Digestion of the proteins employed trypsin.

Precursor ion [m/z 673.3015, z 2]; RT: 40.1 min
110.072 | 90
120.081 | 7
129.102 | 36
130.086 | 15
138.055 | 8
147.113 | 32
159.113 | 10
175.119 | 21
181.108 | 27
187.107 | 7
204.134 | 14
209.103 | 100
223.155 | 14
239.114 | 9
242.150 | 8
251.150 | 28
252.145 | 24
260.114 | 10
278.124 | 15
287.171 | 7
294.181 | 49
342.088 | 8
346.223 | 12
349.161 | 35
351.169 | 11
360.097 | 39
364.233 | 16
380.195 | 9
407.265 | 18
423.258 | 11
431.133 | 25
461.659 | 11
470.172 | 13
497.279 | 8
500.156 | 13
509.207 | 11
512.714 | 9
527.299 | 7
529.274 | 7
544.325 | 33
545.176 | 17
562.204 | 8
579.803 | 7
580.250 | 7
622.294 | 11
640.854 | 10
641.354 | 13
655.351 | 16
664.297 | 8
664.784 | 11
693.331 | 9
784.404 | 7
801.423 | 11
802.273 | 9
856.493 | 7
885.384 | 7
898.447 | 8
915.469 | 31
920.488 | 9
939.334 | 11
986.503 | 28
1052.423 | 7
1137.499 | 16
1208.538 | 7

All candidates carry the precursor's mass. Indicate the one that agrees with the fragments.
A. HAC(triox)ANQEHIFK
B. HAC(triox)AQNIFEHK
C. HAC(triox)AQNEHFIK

HAC(triox)ANQEHIFK (A). In terms of matched b and y ions, the counts are 17 for A, 8 for B and 13 for C.

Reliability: 90%
Assigned peaks:
mz,ion
147.113,y1
294.181,y2
407.265,y3
544.325,y4
801.423,y6
915.469,y7
986.503,y8
1137.499,y9
1208.538,y10
209.103,b2
360.097,b3
431.133,b4
545.176,b5
802.273,b7
939.334,b8
470.172,b8^2
1052.423,b9
129.102,y1-H2O
130.086,y1-NH3
527.299,y4-NH3
655.351,y5-H2O
784.404,y6-NH3
898.447,y7-NH3
342.088,b3-H2O
461.659,b8-NH3^2
181.108,a2
664.297,precursor-H2O^2
664.784,precursor-NH3^2
223.155,int(HI-CO)
251.150,int(HI)
380.195,int(EHI)
509.207,int(NQEH)
110.072,H immonium
120.081,F immonium